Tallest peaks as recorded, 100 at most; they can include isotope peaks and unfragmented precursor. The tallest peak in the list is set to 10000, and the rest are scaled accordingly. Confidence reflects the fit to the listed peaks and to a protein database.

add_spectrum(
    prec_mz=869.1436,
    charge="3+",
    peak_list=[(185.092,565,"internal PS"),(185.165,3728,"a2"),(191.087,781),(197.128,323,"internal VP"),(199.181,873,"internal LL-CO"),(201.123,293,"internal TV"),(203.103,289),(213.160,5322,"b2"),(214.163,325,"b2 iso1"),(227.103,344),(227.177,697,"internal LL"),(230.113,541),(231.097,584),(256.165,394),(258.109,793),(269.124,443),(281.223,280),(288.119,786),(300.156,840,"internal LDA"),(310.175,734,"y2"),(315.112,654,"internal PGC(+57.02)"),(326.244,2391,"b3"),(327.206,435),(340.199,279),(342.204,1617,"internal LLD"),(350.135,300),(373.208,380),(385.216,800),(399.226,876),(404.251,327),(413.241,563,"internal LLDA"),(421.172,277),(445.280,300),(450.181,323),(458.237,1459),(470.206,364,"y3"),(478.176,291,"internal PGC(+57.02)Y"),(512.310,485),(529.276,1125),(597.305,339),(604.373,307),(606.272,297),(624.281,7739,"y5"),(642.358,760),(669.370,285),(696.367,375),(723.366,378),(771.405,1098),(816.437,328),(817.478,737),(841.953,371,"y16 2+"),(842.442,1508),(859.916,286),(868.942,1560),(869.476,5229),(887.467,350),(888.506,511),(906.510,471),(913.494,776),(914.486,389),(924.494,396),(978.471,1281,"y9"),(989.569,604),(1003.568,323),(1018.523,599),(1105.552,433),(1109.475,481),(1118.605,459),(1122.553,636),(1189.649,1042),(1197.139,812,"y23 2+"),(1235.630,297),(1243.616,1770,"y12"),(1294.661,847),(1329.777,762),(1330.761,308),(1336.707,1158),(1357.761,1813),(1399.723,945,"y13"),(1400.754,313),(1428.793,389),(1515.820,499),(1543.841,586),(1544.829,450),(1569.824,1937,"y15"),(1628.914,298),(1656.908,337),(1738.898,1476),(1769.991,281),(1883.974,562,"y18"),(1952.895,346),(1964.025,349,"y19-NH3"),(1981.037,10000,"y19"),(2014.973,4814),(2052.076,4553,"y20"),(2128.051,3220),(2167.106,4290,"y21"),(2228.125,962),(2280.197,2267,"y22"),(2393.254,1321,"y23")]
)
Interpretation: IVLLDAPSNLGLRPPAPGTVPGC(+57.02)YK
Estimated confidence: firm, 99%
Chemical formula: C118H193N31O33S | Precursor error: -0.3 ppm | Intensity explained: 52% | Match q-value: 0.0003 | Protein match: Arginase (rocF, A0ABY3YWL7) | Location: 4-28 | Stretches of unproven order: I1-V2, S8-N9, G11-L12, P14-A16, P17-V20, P21-G22, Y24-K25

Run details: The analysed material came from Streptomyces rimosus subsp. rimosus. Multi-omics comparison of wild-type Streptomyces rimosus with a classical-mutagenesis oxytetracycline hyperproducer, and a derivative in which the oxytetracycline cluster was deleted, grown in mannitol minimal medium. Label-free proteomes were taken during the oxytetracycline production phase (24 h) in biological triplicates. The runs here are MaxQuant peak-list partitions that each contain spectra from all samples. Experimental condition: material: cells. Digestion protease: trypsin. Analysis was carried out on Q Exactive HF. Peaks come from MaxQuant's processed lists, in which most multiply charged fragments are given as 1+.